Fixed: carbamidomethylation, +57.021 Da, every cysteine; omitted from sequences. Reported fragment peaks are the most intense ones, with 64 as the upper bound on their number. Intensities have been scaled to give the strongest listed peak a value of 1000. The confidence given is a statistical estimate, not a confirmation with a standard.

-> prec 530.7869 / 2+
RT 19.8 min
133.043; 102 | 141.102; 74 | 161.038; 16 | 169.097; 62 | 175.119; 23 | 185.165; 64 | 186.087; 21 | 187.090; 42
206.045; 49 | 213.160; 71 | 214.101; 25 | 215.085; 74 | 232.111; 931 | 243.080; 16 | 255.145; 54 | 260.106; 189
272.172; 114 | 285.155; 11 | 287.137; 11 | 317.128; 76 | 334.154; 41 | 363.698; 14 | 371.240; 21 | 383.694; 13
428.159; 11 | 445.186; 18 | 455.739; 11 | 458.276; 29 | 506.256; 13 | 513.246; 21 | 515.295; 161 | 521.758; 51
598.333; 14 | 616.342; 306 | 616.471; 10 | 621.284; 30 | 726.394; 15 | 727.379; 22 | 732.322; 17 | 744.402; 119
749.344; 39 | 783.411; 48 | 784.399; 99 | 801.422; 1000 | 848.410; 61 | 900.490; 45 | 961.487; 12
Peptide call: VLVQDSNTGK, probability 0.90
Mods: none
Molecular formula: C44H77N13O17
Precursor error: +3.0 ppm
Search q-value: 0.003
Observed mass: 1059.559 Da
Order taken from the database: S6-K10
Interpreted peaks: b2 (213.160) | a2 (185.165) | y8 (848.410) | y7 (749.344) | y6 (621.284) | y7-NH3 (732.322) | y5 (506.256) | y9 (961.487)
Probable second peptide in the scan: CVGQTGSVPR [z=2] - y1 (175.119) | b2 (260.106) | y2 (272.172) | b3 (317.128) | y3 (371.240) | b4 (445.186) | y5 (515.295) | y6 (616.342) | y7 (744.402) | y8 (801.422) | y9 (900.490)

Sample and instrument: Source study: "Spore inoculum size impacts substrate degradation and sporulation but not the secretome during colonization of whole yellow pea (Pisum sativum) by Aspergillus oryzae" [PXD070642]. The study covers Lathyrus oleraceus and Aspergillus oryzae RIB40. Sample conditions: material: aqueous extract of colonized pea; time: 7 days; medium: whole yellow pea (solid-state fermentation). Digest: trypsin. Measured on Orbitrap Exploris 480.